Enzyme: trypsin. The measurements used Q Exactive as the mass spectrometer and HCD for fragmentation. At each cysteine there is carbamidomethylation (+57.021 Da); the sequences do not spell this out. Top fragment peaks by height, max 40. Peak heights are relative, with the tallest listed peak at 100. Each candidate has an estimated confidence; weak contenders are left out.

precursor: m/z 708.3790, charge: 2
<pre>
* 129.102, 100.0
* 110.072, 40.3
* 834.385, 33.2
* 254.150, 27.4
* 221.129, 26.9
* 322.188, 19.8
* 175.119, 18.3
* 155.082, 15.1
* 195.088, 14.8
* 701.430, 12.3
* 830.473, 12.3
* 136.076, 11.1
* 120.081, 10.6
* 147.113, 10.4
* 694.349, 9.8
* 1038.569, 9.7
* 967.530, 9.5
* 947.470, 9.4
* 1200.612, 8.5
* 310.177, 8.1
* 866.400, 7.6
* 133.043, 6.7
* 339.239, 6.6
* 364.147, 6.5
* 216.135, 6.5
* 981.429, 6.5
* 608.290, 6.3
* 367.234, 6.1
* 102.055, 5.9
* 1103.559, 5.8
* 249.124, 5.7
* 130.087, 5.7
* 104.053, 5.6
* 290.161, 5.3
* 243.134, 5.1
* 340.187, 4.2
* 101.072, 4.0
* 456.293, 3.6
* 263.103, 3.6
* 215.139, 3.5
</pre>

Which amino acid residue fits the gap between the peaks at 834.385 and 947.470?
For a gap of 113.085, the match is leucine or isoleucine (L/I), with residue mass 113.084.

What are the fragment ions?
102.055 [Imm-E], 104.053 [Imm-M], 129.102 [y1-H2O], 130.087 [y1-NH3], 133.043 [Imm-C(cam)], 147.113 [y1], 216.135 [b2], 608.290 [y5], 834.385 [y7], 947.470 [y8], 1103.559 [y10], 1200.612 [y11]

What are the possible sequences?
SKPGVLPELMGCK
ID confidence: good
Alternative assignments: none

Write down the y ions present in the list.
y1, y5, y7, y8, y10 and y11.

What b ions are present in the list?
b2.